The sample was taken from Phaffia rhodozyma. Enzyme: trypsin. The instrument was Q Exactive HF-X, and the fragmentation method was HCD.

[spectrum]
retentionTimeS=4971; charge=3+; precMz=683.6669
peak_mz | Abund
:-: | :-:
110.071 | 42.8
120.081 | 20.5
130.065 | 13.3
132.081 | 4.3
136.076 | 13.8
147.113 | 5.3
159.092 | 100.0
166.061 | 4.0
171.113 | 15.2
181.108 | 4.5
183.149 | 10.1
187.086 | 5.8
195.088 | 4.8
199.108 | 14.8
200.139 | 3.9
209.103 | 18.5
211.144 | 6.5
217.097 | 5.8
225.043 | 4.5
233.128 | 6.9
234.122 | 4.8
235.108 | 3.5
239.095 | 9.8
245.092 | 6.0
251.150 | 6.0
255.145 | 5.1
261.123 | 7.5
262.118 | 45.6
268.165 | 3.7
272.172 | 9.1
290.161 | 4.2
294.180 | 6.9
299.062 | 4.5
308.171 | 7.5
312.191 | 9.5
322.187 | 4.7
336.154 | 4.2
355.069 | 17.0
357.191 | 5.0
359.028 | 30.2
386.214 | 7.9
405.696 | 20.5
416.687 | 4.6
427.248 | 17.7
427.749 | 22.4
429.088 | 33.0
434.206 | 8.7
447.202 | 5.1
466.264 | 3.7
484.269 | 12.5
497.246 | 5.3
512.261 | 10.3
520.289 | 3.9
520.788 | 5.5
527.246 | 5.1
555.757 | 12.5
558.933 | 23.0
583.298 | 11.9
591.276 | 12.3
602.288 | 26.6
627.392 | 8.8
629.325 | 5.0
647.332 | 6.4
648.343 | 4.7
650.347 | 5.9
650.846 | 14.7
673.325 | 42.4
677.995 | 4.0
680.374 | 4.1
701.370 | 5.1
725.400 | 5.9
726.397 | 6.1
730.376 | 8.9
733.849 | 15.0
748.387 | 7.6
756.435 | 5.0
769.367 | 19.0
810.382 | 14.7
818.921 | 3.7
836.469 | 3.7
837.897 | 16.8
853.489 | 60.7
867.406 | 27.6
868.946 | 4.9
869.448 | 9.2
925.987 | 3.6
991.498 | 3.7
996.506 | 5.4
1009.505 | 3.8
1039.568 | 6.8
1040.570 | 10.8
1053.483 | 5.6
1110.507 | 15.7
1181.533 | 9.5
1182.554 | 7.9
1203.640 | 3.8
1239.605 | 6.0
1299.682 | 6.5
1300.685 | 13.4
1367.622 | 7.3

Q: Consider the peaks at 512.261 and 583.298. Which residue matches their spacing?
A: Measured gap 71.037 versus residue mass 71.037: a match to alanine (A).

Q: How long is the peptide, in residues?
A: Residues: 18.

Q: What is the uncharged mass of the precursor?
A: Using (m/z − 1.00728) × 3, the mass is 2047.979 Da.

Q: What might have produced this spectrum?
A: {"FNIHAVWAGWGHASENPR": "99%"}

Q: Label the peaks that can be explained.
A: y2 = 272.172, y3 = 386.214, y5 = 602.288, y6 = 673.325, y7 = 810.382, y7++ = 405.696, y8 = 867.406, y8++ = 434.206, y9 = 1053.483, y9++ = 527.246, y10 = 1110.507, y10++ = 555.757, y11 = 1181.533, y11++ = 591.276, y12 = 1367.622, y13++ = 733.849, y14++ = 769.367, y15++ = 837.897, y15+++ = 558.933, b2 = 262.118, b4 = 512.261, b5 = 583.298, b9 = 996.506, b11 = 1239.605, y2-NH3 = 255.145, y4-H2O = 497.246, b2-NH3 = 245.092, b3-H2O = 357.191, a2 = 234.122, a4 = 484.269, prec-NH3+++ = 677.995, internal AV = 171.113, internal HA-CO = 181.108, internal GH = 195.088, internal HA = 209.103, internal IH = 251.150, internal HAV = 308.171, internal IHA = 322.187, imm(H) = 110.071, imm(F) = 120.081, imm(W) = 159.092